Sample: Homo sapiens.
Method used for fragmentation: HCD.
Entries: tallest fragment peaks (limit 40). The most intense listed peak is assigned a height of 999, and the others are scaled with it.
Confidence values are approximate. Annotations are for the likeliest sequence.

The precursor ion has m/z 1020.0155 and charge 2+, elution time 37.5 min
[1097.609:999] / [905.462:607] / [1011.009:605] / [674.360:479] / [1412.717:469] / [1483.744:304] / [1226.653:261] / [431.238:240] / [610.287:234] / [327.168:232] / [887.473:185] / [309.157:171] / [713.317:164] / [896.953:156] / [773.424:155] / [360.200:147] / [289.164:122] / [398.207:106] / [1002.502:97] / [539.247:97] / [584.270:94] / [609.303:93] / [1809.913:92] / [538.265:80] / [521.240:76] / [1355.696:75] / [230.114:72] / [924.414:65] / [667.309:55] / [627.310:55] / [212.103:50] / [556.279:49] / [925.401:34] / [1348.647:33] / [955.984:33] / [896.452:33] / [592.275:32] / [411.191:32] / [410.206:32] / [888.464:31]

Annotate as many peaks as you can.
1097.61 is y12 | 905.46 is y19^2+ | 1011.01 is precursor-H2O^2+ | 674.36 is y8 | 1412.72 is y15 | 1483.74 is y16 | 1226.65 is y13 | 431.24 is y5 | 610.29 is b6-NH3 | 327.17 is b3 | 887.47 is y10 | 309.16 is b3-H2O | 896.95 is y19-NH3^2+ | 773.42 is y9 | 360.20 is y4 | 289.16 is y3 | 398.21 is internal PTQA | 539.25 is b5-NH3 | 584.27 is internal PTQAGE | 609.30 is b6-H2O | 1809.91 is y19 | 538.27 is b5-H2O | 1355.70 is y14 | 230.11 is b2 | 924.41 is b9-H2O | 667.31 is b7-NH3 | 627.31 is b6 | 212.10 is b2-H2O | 556.28 is b5 | 925.40 is b9-NH3 | 1348.65 is b13-NH3 | 955.98 is y20^2+ | 896.45 is y19-H2O^2+ | 411.19 is b4-NH3 | 410.21 is b4-H2O

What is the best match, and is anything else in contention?
- QTPTQAGEEPLNVGSVAAGGR: 99%

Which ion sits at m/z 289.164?
The m/z 289.164 peak is y3, meaning the last 3 residues (GGR), charge 1+.

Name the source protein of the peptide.
Histidine--tRNA ligase, mitochondrial (HARS2, P49590), residues 343 to 363.